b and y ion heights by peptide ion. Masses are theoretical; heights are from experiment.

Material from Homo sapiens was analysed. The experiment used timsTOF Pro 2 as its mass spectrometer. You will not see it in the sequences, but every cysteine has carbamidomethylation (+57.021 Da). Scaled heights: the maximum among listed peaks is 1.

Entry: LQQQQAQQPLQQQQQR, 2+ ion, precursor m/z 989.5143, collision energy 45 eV
303.178 | 0.38 "y2";
370.208 | 0.49 "b3";
431.236 | 0.29 "y3";
498.267 | 0.32 "b4";
559.295 | 0.28 "y4";
626.326 | 0.30 "b5";
687.353 | 0.32 "y5";
697.363 | 0.72 "b6";
815.412 | 0.55 "y6";
825.421 | 0.21 "b7";
953.480 | 0.39 "b8";
1025.549 | 1.00 "y8";
1153.607 | 0.42 "y9";
1163.617 | 0.64 "b10";
1281.666 | 0.39 "y10";
1291.675 | 0.47 "b11";
1352.703 | 0.41 "y11";
1480.761 | 0.28 "y12";
1608.820 | 0.23 "y13"

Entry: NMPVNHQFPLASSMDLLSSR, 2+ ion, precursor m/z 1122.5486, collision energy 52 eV
575.351 | 0.45 "y5";
693.314 | 0.60 "b6";
821.372 | 0.34 "b7";
968.441 | 0.83 "b8";
995.483 | 0.51 "y9";
1066.520 | 0.63 "y10";
1178.578 | 1.00 "b10";
1249.615 | 0.29 "b11";
1276.657 | 0.13 "y12";
1423.679 | 0.50 "b13";
1423.725 | 0.19 "y13"

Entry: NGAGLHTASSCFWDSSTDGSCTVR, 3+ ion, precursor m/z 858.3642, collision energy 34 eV
274.187 | 0.49 "y2";
550.273 | 1.00 "b6";
602.264 | 0.74 "b12^2";
622.298 | 0.76 "y5";
679.319 | 0.26 "y6";
685.786 | 0.53 "y12^2";
695.304 | 0.56 "b13^2";
722.358 | 0.74 "b8";
752.817 | 0.65 "b14^2";
794.346 | 0.43 "y7";
796.333 | 0.34 "b15^2";
839.849 | 0.53 "b16^2";
895.394 | 0.26 "y8";
896.422 | 0.38 "b10";
982.426 | 0.48 "y9";
1019.913 | 0.36 "b20^2";
1056.453 | 0.56 "b11";
1069.458 | 0.50 "y10";
1099.929 | 0.38 "b21^2";
1184.485 | 0.32 "y11";
1201.510 | 0.52 "y22^2";
1203.521 | 0.30 "b12"